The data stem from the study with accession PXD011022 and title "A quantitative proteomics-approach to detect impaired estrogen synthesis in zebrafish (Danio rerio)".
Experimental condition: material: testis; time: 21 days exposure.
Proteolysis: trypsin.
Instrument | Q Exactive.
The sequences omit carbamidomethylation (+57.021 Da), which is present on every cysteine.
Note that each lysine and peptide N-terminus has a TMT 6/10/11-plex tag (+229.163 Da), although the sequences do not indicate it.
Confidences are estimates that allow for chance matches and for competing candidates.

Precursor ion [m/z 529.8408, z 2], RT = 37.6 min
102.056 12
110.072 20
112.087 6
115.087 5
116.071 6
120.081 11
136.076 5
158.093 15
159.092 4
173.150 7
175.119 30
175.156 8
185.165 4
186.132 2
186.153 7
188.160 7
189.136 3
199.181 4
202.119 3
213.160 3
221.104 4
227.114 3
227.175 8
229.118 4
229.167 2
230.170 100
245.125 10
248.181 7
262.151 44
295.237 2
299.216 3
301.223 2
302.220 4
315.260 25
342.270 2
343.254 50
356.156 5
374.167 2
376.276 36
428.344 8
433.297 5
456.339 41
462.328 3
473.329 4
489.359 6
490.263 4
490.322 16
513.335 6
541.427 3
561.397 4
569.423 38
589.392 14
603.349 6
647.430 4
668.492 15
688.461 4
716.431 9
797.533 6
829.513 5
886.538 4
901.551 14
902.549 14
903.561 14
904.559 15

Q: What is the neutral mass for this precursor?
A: (m/z − 1.00728) × 2 = 1057.667 Da.

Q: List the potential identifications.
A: LILVESR
Confidence: almost certain, 99%
Other contenders: -

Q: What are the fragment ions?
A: 102.06: imm E, 112.09: imm R-NH3, 158.09: y1-NH3, 175.12: y1, 185.17: int LV-CO, 199.18: int IL-CO, 213.16: int LV, 227.18: int IL, 229.12: int VE, 230.17: whole tag, 245.13: y2-NH3, 262.15: y2, 315.26: a1, 343.25: b1, 374.17: y3-NH3, 428.34: a2, 456.34: b2, 490.26: y4, 541.43: a3, 569.42: b3, 603.35: y5, 668.49: b4, 716.43: y6, 797.53: b5

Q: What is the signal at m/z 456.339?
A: The identity of the m/z 456.339 peak is b2: the first 2 residues (LI), charge 1+.

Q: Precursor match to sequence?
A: We calculate m/z 529.8422, so the error is -2.6 ppm.

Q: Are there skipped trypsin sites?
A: Missed cleavages: none.

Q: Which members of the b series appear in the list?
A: b1, b2, b3, b4 and b5.